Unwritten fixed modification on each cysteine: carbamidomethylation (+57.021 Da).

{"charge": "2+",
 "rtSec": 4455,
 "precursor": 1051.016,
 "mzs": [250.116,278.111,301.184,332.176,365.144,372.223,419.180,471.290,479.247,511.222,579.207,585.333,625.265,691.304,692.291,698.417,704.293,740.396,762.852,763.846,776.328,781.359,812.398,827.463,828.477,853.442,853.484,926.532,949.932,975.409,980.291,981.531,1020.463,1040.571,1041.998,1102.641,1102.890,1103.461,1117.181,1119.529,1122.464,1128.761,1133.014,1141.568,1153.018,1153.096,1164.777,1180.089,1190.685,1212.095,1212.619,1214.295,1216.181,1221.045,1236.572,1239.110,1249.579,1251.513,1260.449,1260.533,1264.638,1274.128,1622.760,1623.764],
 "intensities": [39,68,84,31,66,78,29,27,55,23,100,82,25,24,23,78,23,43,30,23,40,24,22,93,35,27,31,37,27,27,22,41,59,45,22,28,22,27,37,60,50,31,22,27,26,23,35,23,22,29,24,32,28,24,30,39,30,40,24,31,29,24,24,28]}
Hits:
- EFREEESLVEQFVFEAL | medium
Precursor neutral mass: 2100.017 Da
Assigned peaks: y3 = 332.176, y4 = 479.247, b5 = 691.304, y7 = 853.442, b15++ = 949.932, b8 = 1020.463, precursor-H2O++ = 1041.998, b9 = 1119.529, y11-NH3 = 1264.638, b13 = 1622.760, b13 M+1 = 1623.764

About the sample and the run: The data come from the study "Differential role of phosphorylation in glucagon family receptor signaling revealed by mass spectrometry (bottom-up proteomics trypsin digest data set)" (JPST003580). Species sampled: Homo sapiens. Recorded for this sample: strain: FreeStyle 293-F; material: cells; treatment: vehicle (DMSO); time: 10 min. The proteins underwent trypsin digestion.